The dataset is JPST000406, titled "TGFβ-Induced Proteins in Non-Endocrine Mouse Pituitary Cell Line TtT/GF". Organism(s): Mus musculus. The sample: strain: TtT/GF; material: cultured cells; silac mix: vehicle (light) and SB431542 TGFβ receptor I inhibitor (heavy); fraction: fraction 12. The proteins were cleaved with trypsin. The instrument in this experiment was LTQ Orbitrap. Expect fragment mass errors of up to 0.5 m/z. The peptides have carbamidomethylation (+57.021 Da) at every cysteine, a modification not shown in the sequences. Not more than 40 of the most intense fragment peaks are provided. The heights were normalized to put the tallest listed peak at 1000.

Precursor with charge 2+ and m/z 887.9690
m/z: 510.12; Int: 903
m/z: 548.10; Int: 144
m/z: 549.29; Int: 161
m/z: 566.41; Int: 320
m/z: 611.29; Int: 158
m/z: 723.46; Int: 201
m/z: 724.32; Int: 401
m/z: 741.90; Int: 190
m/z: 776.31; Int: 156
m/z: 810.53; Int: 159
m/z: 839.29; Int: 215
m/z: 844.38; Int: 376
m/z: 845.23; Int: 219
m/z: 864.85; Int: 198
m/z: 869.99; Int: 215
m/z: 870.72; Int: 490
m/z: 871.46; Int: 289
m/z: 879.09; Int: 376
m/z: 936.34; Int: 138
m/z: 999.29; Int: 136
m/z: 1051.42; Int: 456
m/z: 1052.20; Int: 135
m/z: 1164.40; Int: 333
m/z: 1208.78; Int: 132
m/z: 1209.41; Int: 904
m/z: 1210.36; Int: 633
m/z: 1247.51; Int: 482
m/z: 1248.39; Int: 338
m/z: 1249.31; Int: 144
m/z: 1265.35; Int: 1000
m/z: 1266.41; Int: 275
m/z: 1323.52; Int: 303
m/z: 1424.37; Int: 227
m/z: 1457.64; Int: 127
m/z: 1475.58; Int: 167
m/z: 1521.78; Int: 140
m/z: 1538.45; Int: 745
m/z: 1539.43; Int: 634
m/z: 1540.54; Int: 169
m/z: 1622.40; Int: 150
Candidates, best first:
1. HVNTNPLCDLTPIFK[Label:13C(6)] (99%)
Modifications: a heavy SILAC label on K15; Chemical formula: C73[13C]6H125N21O23S; Intensity explained: 68%; Backbone bonds with an ion: 11 of 14; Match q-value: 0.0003; Source protein: Nuclear pore complex protein Nup50 (Nup50, Q9JIH2); Order not fixed by the main ion series: H1-V2, P6-L7, P12-I13
Annotation: 510.12 -> y4 | 548.10 -> b5-H2O | 611.29 -> y5 | 724.32 -> y6 | 776.31 -> b7 | 810.53 -> y14-H2O^2+ | 839.29 -> y7 | 879.09 -> prec-H2O^2+ | 936.34 -> b8 | 999.29 -> y8 | 1051.42 -> b9 | 1164.40 -> b10 | 1209.41 -> y10 | 1210.36 -> y10 isotope | 1265.35 -> b11 | 1266.41 -> b11 isotope | 1323.52 -> y11 | 1424.37 -> y12 | 1457.64 -> b13-H2O | 1475.58 -> b13 | 1538.45 -> y13 | 1539.43 -> y13 isotope | 1622.40 -> b14